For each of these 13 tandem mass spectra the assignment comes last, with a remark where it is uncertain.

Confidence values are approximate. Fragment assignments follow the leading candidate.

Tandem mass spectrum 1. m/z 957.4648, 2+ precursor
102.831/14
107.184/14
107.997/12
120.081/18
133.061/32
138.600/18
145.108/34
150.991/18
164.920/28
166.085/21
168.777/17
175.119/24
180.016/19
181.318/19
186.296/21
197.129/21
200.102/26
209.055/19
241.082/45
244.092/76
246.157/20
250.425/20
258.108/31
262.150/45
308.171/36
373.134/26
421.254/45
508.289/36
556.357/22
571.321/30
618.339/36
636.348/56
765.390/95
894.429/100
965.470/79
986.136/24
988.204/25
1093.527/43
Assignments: {"166.085": "y1 +F", "308.171": "b1 +[iTRAQ4plex]-Y", "421.254": "b2 +L", "508.289": "b3 +S", "636.348": "b4 +Q", "765.390": "b5 +E", "894.429": "b6 +E", "965.470": "b7 +A", "1093.527": "b8 +Q", "618.339": "b4-H2O", "200.102": "int(AQ)", "244.092": "int(DQ)", "258.108": "int(QE)", "373.134": "int(DQE)", "120.081": "immonium F", "145.108": "cleaved tag"}
Ranked matches:
- [iTRAQ4plex]-YLSQEEAQAVDQELF: confident, 99%
Matched intensity: 60%
Specificity: one end was not made by the enzyme
Order not shown by the fragments: A9-L14

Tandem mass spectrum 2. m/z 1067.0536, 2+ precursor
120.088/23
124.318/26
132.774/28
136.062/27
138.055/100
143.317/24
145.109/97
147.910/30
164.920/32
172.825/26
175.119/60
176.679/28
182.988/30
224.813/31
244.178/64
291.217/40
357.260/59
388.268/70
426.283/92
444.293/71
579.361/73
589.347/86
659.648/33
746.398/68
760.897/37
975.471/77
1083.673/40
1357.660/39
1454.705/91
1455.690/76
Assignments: {"175.119": "y1 +R", "746.398": "y6", "975.471": "y8 +ND", "1357.660": "y12", "1454.705": "y13 +P", "244.178": "b1 +[iTRAQ4plex]-V", "357.260": "b2 +L", "444.293": "b3 +S", "426.283": "b3-H2O", "589.347": "b4-H2O", "145.109": "cleaved tag"}
Ranked matches:
- [iTRAQ4plex]-VLSYAPGPLDNDMQQLAR as its M+1 isotope: fairly confident, 90%
Matched intensity: 51%
Order not shown by the fragments: Y4-A5, G7-D10, N11-D12, M13-A17

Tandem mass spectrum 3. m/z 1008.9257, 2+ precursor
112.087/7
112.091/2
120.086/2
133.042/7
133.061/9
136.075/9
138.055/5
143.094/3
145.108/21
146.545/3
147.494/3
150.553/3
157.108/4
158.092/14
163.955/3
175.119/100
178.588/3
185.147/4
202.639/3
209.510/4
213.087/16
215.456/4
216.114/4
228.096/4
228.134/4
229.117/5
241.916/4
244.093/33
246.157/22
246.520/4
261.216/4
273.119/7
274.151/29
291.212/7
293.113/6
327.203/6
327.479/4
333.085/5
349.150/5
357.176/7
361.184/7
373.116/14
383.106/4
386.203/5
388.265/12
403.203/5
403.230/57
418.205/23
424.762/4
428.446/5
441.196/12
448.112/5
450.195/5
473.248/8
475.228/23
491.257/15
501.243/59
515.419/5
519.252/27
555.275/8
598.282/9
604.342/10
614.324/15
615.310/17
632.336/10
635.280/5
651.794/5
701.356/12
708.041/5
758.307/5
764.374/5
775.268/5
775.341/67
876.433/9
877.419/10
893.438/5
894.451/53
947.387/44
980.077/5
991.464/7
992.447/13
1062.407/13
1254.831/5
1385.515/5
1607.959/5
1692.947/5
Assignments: {"175.119": "y1 +R", "403.230": "y3 +LD", "615.310": "y5 +PD", "775.341": "y6 +C[Carbamidomethyl]", "947.387": "y8 +GD", "1062.407": "y9 +N[Deamidated]", "1385.515": "y11 +C[Carbamidomethyl]Y", "274.151": "b1 +[iTRAQ4plex]-E", "361.184": "b2 +S", "418.205": "b3 +G", "519.252": "b4 +T", "632.336": "b5 +I", "157.108": "y1-H2O", "158.092": "y1-NH3", "273.119": "y2-NH3", "386.203": "y3-NH3", "598.282": "y5-NH3", "758.307": "y6-NH3", "501.243": "b4-H2O", "614.324": "b5-H2O", "246.157": "a1", "491.257": "a4", "604.342": "a5", "213.087": "int(PD)", "229.117": "int(DL)", "333.085": "int(GDC[Carbamidomethyl])", "373.116": "int(DC[Carbamidomethyl]P)", "441.196": "int(PDLD)", "448.112": "int(N[Deamidated]GDC[Carbamidomethyl])", "112.087": "immonium R-NH3", "133.042": "immonium C(cam)", "136.075": "immonium Y", "145.108": "cleaved tag"}
Ranked matches:
- [iTRAQ4plex]-ESGTIC[Carbamidomethyl]YN[Deamidated]GDC[Carbamidomethyl]PDLDR: fairly confident, 90%
Matched intensity: 64%
Order not shown by the fragments: C6-Y7, G9-D10, P12-D13, L14-D15

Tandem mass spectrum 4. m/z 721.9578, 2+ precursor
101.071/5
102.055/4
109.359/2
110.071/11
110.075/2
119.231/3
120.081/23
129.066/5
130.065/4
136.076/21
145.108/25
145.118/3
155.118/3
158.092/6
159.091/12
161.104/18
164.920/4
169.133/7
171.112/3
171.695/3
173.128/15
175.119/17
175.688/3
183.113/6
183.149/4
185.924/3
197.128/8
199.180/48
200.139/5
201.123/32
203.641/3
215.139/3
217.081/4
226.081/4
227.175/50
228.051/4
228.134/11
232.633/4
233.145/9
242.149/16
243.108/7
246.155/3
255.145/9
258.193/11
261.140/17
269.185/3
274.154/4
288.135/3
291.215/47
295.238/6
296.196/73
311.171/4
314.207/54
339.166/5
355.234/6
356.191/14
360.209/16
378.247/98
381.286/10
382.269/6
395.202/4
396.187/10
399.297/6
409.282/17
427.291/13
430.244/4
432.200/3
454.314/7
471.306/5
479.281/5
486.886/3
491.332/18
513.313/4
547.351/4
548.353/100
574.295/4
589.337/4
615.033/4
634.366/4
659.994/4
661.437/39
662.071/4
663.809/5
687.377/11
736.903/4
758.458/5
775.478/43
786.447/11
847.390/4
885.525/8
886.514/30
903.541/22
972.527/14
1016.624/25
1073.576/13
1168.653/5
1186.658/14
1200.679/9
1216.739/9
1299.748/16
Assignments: {"291.215": "y1 +K[iTRAQ4plex]", "378.247": "y2 +S", "491.332": "y3 +I", "548.353": "y4 +G", "661.437": "y5 +L", "775.478": "y6 +N", "903.541": "y7 +Q", "1016.624": "y8 +L", "1216.739": "y10 +SL", "227.175": "b2 +IL", "314.207": "b3 +S", "427.291": "b4 +L", "758.458": "y6-NH3", "885.525": "y7-H2O", "886.514": "y7-NH3", "296.196": "b3-H2O", "409.282": "b4-H2O", "199.180": "a2", "399.297": "a4", "171.112": "int(LG)", "173.128": "int(LS-CO)", "183.113": "int(LS-H2O)", "200.139": "int(NL-CO)", "201.123": "int(LS)", "228.134": "int(NL)", "242.149": "int(LQ)", "243.108": "int(QN)", "355.234": "int(LLQ)", "356.191": "int(LQN)", "101.071": "immonium Q", "145.108": "cleaved tag"}
Ranked matches:
- ILSLLQNLGISK[iTRAQ4plex]: confident, 99%
Matched intensity: 64%
Order not shown by the fragments: none

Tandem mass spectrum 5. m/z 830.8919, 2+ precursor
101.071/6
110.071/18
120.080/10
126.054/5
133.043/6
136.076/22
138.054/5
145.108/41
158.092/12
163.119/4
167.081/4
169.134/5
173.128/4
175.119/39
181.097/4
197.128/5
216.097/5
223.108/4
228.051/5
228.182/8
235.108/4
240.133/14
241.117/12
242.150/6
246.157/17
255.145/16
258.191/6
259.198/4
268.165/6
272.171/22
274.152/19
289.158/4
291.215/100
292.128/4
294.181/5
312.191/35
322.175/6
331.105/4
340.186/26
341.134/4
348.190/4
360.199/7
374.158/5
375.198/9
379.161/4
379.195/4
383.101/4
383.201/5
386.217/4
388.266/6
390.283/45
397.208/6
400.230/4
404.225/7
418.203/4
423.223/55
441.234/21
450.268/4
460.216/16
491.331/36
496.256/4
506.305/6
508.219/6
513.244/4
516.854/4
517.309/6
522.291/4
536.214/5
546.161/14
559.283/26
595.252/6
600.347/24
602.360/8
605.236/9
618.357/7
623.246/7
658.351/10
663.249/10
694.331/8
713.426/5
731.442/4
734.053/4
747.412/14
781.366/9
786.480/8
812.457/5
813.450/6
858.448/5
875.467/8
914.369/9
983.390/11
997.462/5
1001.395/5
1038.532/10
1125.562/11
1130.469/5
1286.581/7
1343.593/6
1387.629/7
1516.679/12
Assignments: -
Ranked matches: no peptide assigned

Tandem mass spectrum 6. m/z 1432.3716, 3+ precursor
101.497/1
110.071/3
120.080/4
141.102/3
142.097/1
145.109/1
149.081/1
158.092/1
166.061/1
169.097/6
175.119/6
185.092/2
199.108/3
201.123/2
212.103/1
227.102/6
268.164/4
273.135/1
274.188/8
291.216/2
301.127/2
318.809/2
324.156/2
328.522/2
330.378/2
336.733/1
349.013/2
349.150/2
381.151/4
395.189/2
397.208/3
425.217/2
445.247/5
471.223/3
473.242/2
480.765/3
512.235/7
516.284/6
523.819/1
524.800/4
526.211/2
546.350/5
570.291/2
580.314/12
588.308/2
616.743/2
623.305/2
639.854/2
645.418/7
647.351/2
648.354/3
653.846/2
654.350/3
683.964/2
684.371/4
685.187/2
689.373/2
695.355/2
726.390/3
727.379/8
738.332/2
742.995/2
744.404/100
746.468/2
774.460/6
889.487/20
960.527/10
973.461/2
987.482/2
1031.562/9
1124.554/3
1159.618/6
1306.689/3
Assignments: {"175.119": "y1 +R", "274.188": "y2 +V", "647.351": "y5 +PFE", "744.404": "y6 +P", "987.482": "y8 +QD", "1124.554": "y9 +H", "546.350": "b2 +[iTRAQ4plex]-K[iTRAQ4plex]E", "645.418": "b3 +V", "774.460": "b4 +E", "889.487": "b5 +D", "445.247": "b5++", "960.527": "b6 +A", "480.765": "b6++", "1031.562": "b7 +A", "516.284": "b7++", "1159.618": "b8 +Q", "580.314": "b8++", "1306.689": "b9 +F", "653.846": "b9++", "689.373": "b10++ +A", "158.092": "y1-NH3", "726.390": "y6-H2O", "727.379": "y6-NH3", "746.468": "a4", "141.102": "int(PA-CO)", "169.097": "int(PA)", "199.108": "int(PE-CO)", "227.102": "int(PE)", "268.164": "int(PAV)", "273.135": "int(YH-CO)", "301.127": "int(YH)", "324.156": "int(PEP)", "349.150": "int(ANY)", "381.151": "int(HQD)", "397.208": "int(EPAV)", "471.223": "int(PPFE)", "473.242": "int(PFEV)", "512.235": "int(PAVED)", "570.291": "int(PPFEV)", "623.305": "int(PEPAVE)", "110.071": "immonium H", "120.080": "immonium F", "145.109": "cleaved tag", "648.354": "y5 isotope", "654.350": "b9++ isotope"}
Ranked matches:
- [iTRAQ4plex]-K[iTRAQ4plex]EVEDAAQFATTDPEPAVEDIANYLYHQDPPFEVR as its M+2 isotope: fairly confident, 85%
Matched intensity: 86%
Order not shown by the fragments: K1-E2, T11-Y26, Q28-D29, P31-E33

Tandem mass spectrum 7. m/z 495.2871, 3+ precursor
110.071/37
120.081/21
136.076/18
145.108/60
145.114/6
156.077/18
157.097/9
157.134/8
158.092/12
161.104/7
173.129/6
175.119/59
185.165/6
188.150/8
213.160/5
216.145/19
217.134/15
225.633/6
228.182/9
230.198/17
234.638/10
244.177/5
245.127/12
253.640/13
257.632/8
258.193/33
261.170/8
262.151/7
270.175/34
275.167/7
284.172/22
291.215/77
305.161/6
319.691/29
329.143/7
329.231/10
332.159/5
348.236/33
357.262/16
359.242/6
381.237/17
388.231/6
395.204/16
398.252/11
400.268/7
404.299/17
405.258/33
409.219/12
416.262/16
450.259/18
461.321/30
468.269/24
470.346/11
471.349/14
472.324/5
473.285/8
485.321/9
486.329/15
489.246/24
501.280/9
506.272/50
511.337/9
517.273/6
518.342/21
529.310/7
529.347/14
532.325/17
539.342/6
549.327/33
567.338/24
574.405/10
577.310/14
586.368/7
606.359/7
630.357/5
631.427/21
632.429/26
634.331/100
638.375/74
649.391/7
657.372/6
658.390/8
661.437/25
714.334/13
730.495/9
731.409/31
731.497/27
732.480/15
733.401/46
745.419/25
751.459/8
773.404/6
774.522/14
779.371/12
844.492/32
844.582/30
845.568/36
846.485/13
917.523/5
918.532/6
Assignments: {"175.119": "y1 +R", "262.151": "y2 +S", "409.219": "y3 +F", "506.272": "y4 +P", "253.640": "y4++", "577.310": "y5 +A", "634.331": "y6 +G", "733.401": "y7 +V", "846.485": "y8 +I", "917.523": "y9 +A", "244.177": "b1 +[iTRAQ4plex]-V", "381.237": "b2 +H", "468.269": "b3 +S", "234.638": "b3++", "567.338": "b4 +V", "284.172": "b4++", "638.375": "b5 +A", "319.691": "b5++", "751.459": "b6 +I", "158.092": "y1-NH3", "245.127": "y2-NH3", "489.246": "y4-NH3", "450.259": "b3-H2O", "225.633": "b3-H2O++", "549.327": "b4-H2O", "275.167": "b4-H2O++", "539.342": "a4", "332.159": "int(PFS)", "395.204": "int(HSVA)", "110.071": "immonium H", "120.081": "immonium F", "145.108": "cleaved tag", "918.532": "y9 isotope"}
Ranked matches:
- [iTRAQ4plex]-VHSVAIVGAPFSR: confident, 99%
Matched intensity: 44%
Specificity: one end was not made by the enzyme
Order not shown by the fragments: none

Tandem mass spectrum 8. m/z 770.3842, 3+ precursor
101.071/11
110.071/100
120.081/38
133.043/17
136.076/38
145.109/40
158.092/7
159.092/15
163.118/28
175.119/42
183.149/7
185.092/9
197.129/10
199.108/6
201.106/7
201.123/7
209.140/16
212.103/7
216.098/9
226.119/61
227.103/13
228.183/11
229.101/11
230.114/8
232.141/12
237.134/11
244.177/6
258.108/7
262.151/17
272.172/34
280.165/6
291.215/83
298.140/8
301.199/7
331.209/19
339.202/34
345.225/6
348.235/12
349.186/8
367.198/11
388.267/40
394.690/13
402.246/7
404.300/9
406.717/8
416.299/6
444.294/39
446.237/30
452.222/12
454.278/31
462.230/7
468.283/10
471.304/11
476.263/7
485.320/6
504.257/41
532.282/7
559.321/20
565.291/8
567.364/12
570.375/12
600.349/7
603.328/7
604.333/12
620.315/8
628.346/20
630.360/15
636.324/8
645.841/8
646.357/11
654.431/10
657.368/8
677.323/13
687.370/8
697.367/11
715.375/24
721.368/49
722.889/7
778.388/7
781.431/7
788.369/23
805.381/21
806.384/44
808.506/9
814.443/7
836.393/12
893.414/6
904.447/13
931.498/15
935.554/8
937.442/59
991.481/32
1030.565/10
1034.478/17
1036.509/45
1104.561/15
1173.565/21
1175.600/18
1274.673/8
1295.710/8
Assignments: {"175.119": "y1 +R", "262.151": "y2 +S", "462.230": "y4 +AE", "677.323": "y6 +NT", "805.381": "y7 +Q", "904.447": "y8 +V", "991.481": "y9 +S", "1104.561": "y10 +L", "1175.600": "y11 +A", "1274.673": "y12 +V", "232.141": "b1 +[iTRAQ4plex]-S", "331.209": "b2 +V", "446.237": "b3 +D", "559.321": "b4 +L", "646.357": "b5 +S", "806.384": "b6 +C[Carbamidomethyl]", "1034.478": "b8 +PM", "158.092": "y1-NH3", "628.346": "b5-H2O", "788.369": "b6-H2O", "778.388": "a6", "101.071": "immonium Q", "133.043": "immonium C(cam)", "145.109": "cleaved tag"}
Ranked matches:
- [iTRAQ4plex]-SVDLSC[Carbamidomethyl]PMVALSVQNTAESR as its M+1 isotope: confident, 99%
Matched intensity: 26%
Order not shown by the fragments: P7-M8, N15-T16, A17-E18

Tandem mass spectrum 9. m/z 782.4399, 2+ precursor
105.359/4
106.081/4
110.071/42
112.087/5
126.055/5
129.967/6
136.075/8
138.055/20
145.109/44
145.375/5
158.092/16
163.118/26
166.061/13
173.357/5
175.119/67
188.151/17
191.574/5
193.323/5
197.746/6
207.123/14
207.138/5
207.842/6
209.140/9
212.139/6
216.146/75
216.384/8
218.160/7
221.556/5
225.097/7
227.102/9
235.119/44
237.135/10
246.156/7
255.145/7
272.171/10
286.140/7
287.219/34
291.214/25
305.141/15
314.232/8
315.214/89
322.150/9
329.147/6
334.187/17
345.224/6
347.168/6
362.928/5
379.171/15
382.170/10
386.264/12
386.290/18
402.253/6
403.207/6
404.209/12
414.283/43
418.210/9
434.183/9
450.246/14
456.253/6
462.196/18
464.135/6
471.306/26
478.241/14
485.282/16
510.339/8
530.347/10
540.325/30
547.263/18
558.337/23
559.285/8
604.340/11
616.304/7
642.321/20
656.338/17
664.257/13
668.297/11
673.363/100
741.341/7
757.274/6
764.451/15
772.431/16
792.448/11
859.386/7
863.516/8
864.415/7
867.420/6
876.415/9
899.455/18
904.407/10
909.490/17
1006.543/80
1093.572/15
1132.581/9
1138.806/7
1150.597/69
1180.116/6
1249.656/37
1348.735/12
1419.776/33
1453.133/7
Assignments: {"175.119": "y1 +R", "345.224": "y3 +AV", "485.282": "y5 +AS[Dehydrated]", "673.363": "y7 +ST", "772.431": "y8 +V", "909.490": "y9 +H", "1006.543": "y10 +P", "1093.572": "y11 +S", "1150.597": "y12 +G", "1249.656": "y13 +V", "1348.735": "y14 +V", "216.146": "b1 +[iTRAQ4plex]-A", "315.214": "b2 +V", "414.283": "b3 +V", "471.306": "b4 +G", "558.337": "b5 +S", "792.448": "b7 +PH", "158.092": "y1-NH3", "656.338": "y7-NH3", "1132.581": "y12-H2O", "540.325": "b5-H2O", "188.151": "a1", "287.219": "a2", "386.290": "a3", "764.451": "a7", "207.123": "int(PH-CO)", "209.140": "int(HV-CO)", "235.119": "int(PH)", "237.135": "int(HV)", "322.150": "int(SPH)", "329.147": "int(STAS[Dehydrated])", "334.187": "int(PHV)", "379.171": "int(GSPH)", "110.071": "immonium H", "112.087": "immonium R-NH3", "145.109": "cleaved tag"}
Ranked matches:
- [iTRAQ4plex]-AVVGSPHVSTAS[Dehydrated]AVR: tentative, 40%
- [iTRAQ4plex]-AVVGSPHVS[Dehydrated]TASAVR: tentative, 40%

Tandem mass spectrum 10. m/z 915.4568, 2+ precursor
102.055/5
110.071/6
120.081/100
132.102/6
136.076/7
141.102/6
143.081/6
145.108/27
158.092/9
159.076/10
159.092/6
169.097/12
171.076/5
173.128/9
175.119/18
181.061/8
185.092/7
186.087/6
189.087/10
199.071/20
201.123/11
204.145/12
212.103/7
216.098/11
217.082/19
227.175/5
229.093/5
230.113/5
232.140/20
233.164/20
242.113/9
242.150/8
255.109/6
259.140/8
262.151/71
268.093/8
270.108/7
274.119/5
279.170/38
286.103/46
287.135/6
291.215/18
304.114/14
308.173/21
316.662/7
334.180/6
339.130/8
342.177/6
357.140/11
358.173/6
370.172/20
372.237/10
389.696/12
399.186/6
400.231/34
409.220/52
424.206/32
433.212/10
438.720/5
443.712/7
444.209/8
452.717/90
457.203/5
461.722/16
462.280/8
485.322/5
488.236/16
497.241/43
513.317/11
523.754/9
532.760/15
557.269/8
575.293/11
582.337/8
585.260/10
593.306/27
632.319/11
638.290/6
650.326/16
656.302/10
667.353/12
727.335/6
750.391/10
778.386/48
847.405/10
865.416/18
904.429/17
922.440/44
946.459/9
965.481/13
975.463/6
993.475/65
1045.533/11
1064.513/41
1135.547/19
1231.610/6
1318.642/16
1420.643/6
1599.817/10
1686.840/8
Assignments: {"132.102": "y1 +I", "279.170": "y2 +F", "308.173": "b1 +[iTRAQ4plex]-Y", "409.220": "b2 +T", "593.306": "b4 +PS", "650.326": "b5 +G", "778.386": "b6 +Q", "865.416": "b7 +S", "922.440": "b8 +G", "993.475": "b9 +A", "1064.513": "b10 +A", "1135.547": "b11 +A", "575.293": "b4-H2O", "632.319": "b5-H2O", "847.405": "b7-H2O", "904.429": "b8-H2O", "975.463": "b9-H2O", "1420.643": "b14-H2O", "750.391": "a6", "965.481": "a9", "212.103": "int(AAS-H2O)", "216.098": "int(SGA)", "230.113": "int(AAS)", "242.113": "int(PSG)", "286.103": "int(SES-H2O)", "287.135": "int(SGAA)", "304.114": "int(SES)", "370.172": "int(PSGQ)", "457.203": "int(PSGQS)", "102.055": "immonium E", "120.081": "immonium F", "136.076": "immonium Y", "145.108": "cleaved tag"}
Ranked matches:
- [iTRAQ4plex]-YTPSGQSGAAASESLFI: confident, 99%
Matched intensity: 46%
Specificity: one end was not made by the enzyme
Order not shown by the fragments: P3-S4, S12-L15

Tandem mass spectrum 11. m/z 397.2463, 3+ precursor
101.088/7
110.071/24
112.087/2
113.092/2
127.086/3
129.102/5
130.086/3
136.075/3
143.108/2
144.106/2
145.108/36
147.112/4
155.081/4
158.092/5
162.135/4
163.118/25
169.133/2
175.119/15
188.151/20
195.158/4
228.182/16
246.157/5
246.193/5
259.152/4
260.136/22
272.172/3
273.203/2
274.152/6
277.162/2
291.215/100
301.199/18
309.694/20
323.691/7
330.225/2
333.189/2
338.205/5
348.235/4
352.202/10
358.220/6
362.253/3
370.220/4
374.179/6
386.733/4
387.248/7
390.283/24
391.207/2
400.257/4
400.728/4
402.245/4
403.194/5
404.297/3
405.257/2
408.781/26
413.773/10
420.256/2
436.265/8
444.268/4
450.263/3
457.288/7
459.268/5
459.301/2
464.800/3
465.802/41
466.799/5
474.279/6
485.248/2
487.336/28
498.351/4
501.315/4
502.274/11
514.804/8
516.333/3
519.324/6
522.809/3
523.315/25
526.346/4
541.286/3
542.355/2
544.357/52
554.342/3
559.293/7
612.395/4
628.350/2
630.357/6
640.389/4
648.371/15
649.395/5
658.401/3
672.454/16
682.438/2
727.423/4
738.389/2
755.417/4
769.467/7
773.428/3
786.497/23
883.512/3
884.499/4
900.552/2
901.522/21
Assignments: {"291.215": "y1 +K[iTRAQ4plex]", "390.283": "y2 +V", "487.336": "y3 +P", "544.357": "y4 +G", "408.781": "y5++ +K[iTRAQ4plex]", "465.802": "y6++ +N", "260.136": "b1 +[iTRAQ4plex]-N[Deamidated]", "374.179": "b2 +N", "323.691": "b3++ +K[iTRAQ4plex]", "352.202": "b4++ +G", "400.728": "b5++ +P", "450.263": "b6++ +V", "273.203": "y1-H2O", "526.346": "y4-H2O", "457.288": "y6-NH3++", "444.268": "int(NK[iTRAQ4plex]G)", "145.108": "cleaved tag"}
Ranked matches:
- [iTRAQ4plex]-N[Deamidated]NK[iTRAQ4plex]GPVK[iTRAQ4plex]: fairly confident, 90%
- [iTRAQ4plex]-NN[Deamidated]K[iTRAQ4plex]GPVK[iTRAQ4plex]: doubtful, 5%
Matched intensity: 42%
Order not shown by the fragments: none

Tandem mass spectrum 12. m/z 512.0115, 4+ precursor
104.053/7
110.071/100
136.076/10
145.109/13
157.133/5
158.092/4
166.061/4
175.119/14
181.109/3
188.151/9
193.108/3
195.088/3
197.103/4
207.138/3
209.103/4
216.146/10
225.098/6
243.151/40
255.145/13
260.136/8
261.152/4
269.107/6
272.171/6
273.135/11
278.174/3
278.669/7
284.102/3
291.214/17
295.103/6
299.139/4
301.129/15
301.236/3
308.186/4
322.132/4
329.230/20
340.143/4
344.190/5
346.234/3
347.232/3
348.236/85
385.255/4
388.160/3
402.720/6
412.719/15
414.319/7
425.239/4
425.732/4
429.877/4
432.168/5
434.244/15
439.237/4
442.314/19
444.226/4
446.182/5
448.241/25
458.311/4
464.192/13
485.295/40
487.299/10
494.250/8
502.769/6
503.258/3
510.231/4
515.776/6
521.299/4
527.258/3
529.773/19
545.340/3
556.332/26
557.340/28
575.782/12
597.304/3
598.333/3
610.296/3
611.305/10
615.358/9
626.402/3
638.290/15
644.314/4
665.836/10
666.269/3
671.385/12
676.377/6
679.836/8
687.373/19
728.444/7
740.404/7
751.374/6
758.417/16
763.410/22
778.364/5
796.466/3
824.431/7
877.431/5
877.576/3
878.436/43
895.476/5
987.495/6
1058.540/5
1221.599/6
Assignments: {"291.214": "y1 +K[iTRAQ4plex]", "348.236": "y2 +G", "485.295": "y3 +H", "243.151": "y3++", "556.332": "y4 +A", "278.669": "y4++", "687.373": "y5 +M", "344.190": "y5++", "824.431": "y6 +H", "412.719": "y6++", "987.495": "y7 +Y", "494.250": "y7++", "575.782": "y8++ +Y", "644.314": "y9++ +H", "429.877": "y9+++", "216.146": "b1 +[iTRAQ4plex]-A", "329.230": "b2 +L", "442.314": "b3 +L", "557.340": "b4 +N[Deamidated]", "671.385": "b5 +N", "758.417": "b6 +S", "895.476": "b7 +H", "448.241": "b7++", "1058.540": "b8 +Y", "529.773": "b8++", "1221.599": "b9 +Y", "611.305": "b9++", "679.836": "b10++ +H", "740.404": "b6-H2O", "439.237": "b7-H2O++", "188.151": "a1", "301.236": "a2", "414.319": "a3", "181.109": "int(AH-CO)", "195.088": "int(HG)", "197.103": "int(SH-CO)", "209.103": "int(AH)", "225.098": "int(SH)", "269.107": "int(HM)", "273.135": "int(HY-CO)", "301.129": "int(HY)", "340.143": "int(HMA)", "388.160": "int(SHY)", "432.168": "int(YHM)", "464.192": "int(HYY)", "104.053": "immonium M", "110.071": "immonium H", "136.076": "immonium Y", "145.109": "cleaved tag"}
Ranked matches:
- [iTRAQ4plex]-ALLN[Deamidated]NSHYYHMAHGK[iTRAQ4plex]: fairly confident, 95%
Matched intensity: 68%
Order not shown by the fragments: none

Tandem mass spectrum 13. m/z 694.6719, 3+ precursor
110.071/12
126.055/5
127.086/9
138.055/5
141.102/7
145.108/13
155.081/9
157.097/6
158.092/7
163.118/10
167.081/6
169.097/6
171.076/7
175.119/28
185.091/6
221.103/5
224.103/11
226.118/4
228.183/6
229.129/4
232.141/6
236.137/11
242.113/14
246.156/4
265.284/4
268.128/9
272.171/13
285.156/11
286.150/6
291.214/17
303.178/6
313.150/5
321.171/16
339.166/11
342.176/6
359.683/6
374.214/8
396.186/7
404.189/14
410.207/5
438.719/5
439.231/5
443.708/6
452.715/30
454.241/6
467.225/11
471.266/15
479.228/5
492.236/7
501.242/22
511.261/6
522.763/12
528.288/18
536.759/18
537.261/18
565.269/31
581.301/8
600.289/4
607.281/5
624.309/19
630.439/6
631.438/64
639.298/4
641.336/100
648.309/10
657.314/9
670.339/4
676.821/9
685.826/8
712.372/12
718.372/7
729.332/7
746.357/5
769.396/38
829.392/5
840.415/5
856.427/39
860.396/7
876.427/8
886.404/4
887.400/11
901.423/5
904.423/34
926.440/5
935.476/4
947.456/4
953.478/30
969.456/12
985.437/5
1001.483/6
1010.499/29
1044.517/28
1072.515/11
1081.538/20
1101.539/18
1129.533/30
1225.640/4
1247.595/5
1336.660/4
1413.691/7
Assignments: {"175.119": "y1 +R", "246.156": "y2 +A", "303.178": "y3 +G", "374.214": "y4 +A", "471.266": "y5 +P", "236.137": "y5++", "528.288": "y6 +G", "641.336": "y7 +P[Oxidation]", "321.171": "y7++", "712.372": "y8 +A", "769.396": "y9 +G", "856.427": "y10 +S", "953.478": "y11 +P", "1010.499": "y12 +G", "1081.538": "y13 +A", "1336.660": "y16 +TGP", "232.141": "b1 +[iTRAQ4plex]-S", "404.189": "b3 +GD", "746.357": "b6 +RGE", "904.423": "b8 +TG", "452.715": "b8++", "1001.483": "b9 +P", "501.242": "b9++", "1072.515": "b10 +A", "536.759": "b10++", "1129.533": "b11 +G", "565.269": "b11++", "657.314": "b13++ +PS", "685.826": "b14++ +G", "158.092": "y1-NH3", "229.129": "y2-NH3", "286.150": "y3-NH3", "454.241": "y5-NH3", "511.261": "y6-NH3", "624.309": "y7-NH3", "935.476": "y11-H2O", "600.289": "b5-NH3", "729.332": "b6-NH3", "829.392": "b7-H2O", "886.404": "b8-H2O", "887.400": "b8-NH3", "443.708": "b8-H2O++", "492.236": "b9-H2O++", "648.309": "b13-H2O++", "676.821": "b14-H2O++", "876.427": "a8", "1044.517": "a10", "1101.539": "a11", "127.086": "int(GP-CO)", "141.102": "int(PA-CO)", "155.081": "int(GP)", "157.097": "int(PS-CO)", "167.081": "int(PS-H2O)", "169.097": "int(PA)", "171.076": "int(P[Oxidation]G)", "185.091": "int(PS)", "224.103": "int(GPS-H2O)", "226.118": "int(GPA)", "242.113": "int(GPS)", "268.128": "int(P[Oxidation]GP)", "313.150": "int(AGPS)", "339.166": "int(AP[Oxidation]GP)", "396.186": "int(P[Oxidation]GPAG)", "467.225": "int(PAGPSG)", "145.108": "cleaved tag", "537.261": "b10++ isotope"}
Ranked matches:
- [iTRAQ4plex]-SGDRGETGPAGPSGAP[Oxidation]GPAGAR: fairly confident, 90%
Matched intensity: 76%
Order not shown by the fragments: G2-D3, R4-E6, T7-G8

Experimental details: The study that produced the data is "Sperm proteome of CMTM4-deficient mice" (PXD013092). The analysed material came from Mus musculus. Peptides were generated by digestion with trypsin. Spectra were acquired on Q Exactive.